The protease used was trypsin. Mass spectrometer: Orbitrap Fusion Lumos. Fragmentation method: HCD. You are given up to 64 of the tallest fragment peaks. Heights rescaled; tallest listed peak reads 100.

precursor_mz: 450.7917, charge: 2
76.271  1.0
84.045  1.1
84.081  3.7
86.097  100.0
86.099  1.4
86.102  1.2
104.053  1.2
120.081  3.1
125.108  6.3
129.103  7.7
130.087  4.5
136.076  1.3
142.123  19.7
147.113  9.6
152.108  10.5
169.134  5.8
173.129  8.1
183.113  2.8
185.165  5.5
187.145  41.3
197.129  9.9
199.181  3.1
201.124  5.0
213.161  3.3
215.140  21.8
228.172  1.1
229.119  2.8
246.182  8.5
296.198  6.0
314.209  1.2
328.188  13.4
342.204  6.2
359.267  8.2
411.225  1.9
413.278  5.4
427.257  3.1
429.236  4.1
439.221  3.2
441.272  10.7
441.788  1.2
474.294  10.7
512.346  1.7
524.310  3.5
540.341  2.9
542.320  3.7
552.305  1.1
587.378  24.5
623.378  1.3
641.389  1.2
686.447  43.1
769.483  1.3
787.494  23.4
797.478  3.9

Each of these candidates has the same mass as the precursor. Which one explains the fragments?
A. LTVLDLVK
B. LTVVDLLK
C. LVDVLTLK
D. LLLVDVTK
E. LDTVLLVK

LTVLDLVK, choice A.

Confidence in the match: 0.99
Fragment ions:
84.081  immonium K-NH3
86.097  immonium L/I
129.103  y(1)-H2O
130.087  y(1)-NH3
147.113  y(1)
173.129  int. TV-CO
183.113  int. TV-H2O
185.165  int. VL-CO
187.145  a(2)
197.129  b(2)-H2O
201.124  int. TV
213.161  int. VL
215.140  b(2)
228.172  y(2)-H2O
229.119  int. LD
246.182  y(2)
296.198  b(3)-H2O
314.209  b(3)
328.188  int. VLD
342.204  int. LDL
359.267  y(3)
429.236  int. TVLD
441.272  int. VLDL
441.788  precursor-H2O++
474.294  y(4)
524.310  b(5)-H2O
542.320  b(5)
587.378  y(5)
686.447  y(6)
769.483  y(7)-H2O
787.494  y(7)